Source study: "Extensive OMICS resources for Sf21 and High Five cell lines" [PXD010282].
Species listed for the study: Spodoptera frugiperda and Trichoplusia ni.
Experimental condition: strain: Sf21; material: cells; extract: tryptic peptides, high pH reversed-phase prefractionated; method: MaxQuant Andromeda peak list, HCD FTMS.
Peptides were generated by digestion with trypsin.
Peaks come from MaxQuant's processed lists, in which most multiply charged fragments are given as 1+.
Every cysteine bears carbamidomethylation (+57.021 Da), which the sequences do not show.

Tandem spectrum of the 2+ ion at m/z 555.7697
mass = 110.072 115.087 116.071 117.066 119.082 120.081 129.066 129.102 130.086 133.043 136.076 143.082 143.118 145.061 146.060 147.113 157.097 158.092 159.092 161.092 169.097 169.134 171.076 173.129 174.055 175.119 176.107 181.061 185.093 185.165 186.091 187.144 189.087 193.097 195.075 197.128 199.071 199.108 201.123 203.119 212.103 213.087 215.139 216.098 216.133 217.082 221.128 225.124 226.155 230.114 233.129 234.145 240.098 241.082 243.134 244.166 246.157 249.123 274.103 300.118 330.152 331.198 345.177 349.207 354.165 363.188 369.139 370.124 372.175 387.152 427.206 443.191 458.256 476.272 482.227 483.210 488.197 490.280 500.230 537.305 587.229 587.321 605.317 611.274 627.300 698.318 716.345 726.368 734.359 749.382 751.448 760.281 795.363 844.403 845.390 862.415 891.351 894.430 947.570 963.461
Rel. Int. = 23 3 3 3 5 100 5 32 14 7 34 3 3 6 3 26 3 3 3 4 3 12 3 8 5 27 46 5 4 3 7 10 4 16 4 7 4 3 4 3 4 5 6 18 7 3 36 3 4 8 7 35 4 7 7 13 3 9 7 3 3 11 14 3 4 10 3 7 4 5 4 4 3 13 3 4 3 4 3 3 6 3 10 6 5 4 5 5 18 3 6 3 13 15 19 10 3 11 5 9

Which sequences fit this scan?
FTQEELESK, near certain

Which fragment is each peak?
147.113 (y1); 234.145 (y2); 363.188 (y3); 476.272 (y4); 605.317 (y5); 734.359 (y6); 862.415 (y7); 963.461 (y8); 249.123 (b2); 129.102 (y1-18); 130.086 (y1-17); 216.133 (y2-18); 345.177 (y3-18); 458.256 (y4-18); 716.345 (y6-18); 844.403 (y7-18); 845.390 (y7-17); 221.128 (a2); 354.165 (EEL-18 internal); 369.139 (QEE-18 internal); 372.175 (EEL internal); 387.152 (QEE internal); 488.197 (TQEE internal); 120.081 (imm. F)